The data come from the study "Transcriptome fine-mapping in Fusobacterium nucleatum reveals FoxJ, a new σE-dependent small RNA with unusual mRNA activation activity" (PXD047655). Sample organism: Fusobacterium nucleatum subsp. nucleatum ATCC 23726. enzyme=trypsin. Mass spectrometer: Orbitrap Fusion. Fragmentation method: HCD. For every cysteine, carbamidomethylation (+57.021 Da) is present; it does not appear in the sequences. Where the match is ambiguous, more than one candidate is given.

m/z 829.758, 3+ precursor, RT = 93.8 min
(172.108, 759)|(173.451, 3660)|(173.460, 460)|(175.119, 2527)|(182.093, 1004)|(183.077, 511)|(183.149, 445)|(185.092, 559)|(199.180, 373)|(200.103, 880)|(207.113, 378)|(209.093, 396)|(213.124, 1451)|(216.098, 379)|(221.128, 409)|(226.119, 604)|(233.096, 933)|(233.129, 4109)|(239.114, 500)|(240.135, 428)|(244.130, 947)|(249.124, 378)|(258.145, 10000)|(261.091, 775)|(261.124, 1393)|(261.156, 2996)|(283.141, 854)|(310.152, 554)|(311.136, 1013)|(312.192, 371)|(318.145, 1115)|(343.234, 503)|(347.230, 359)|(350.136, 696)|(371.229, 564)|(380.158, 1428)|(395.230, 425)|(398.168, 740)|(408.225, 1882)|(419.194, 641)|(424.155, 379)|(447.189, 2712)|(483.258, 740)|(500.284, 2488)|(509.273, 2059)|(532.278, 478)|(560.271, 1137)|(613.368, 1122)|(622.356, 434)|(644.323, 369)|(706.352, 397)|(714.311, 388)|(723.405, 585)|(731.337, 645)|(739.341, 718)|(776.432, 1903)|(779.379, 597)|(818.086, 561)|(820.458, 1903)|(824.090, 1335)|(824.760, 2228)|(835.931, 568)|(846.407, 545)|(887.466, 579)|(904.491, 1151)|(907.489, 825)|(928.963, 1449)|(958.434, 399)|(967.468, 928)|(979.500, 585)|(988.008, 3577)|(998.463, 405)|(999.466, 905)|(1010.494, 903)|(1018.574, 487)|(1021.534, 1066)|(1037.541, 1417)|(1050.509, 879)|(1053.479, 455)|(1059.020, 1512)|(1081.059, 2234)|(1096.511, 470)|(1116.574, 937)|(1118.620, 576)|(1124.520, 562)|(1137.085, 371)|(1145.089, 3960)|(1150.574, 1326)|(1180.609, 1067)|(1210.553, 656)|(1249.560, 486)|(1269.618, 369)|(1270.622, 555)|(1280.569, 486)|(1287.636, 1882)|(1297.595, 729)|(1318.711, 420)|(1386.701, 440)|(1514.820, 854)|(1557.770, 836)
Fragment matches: 261.156 (y2); 408.225 (y3); 509.273 (y4); 622.356 (y5); 723.405 (y6); 820.458 (y7); 907.489 (y8); 1021.534 (y9); 1150.574 (y10); 1287.636 (y11); 644.323 (y11^2); 1386.701 (y12); 1557.770 (y14); 835.931 (y15^2); 928.963 (y17^2); 1010.494 (y18^2); 1059.020 (y19^2); 258.145 (b3); 371.229 (b4); 244.130 (y2-17); 1269.618 (y11-18); 1050.509 (y19-17^2); 240.135 (b3-18); 343.234 (a4); 312.192 (int(PTL)); 318.145 (int(PYG)); 350.136 (int(YGE)); 447.189 (int(PYGE)); 560.271 (int(PYGEI)); 1270.622 (y11-18 iso1)
Leading candidate: SGLLPYGEIGNVHENSPTLTFNK
Confidence: 0.99
Modifications: none | Chemical formula: C111H171N29O36 | Explained intensity: 38% | Species: Fusobacterium nucleatum | Neutral mass: 2486.252 Da | Order not fixed by the main ion series: S1-L3, G7-E8, G10-N11, N22-K23
Likely interfering peptide: QAGASVGCSRPVAETLQYLPLDR (3+, m/z 830.09): 175.119 (y1); 200.103 (b2); 500.284 (y4); 613.368 (y5); 776.432 (y6); 904.491 (y7); 1118.620 (y9); 1318.711 (y11); 1514.820 (y13)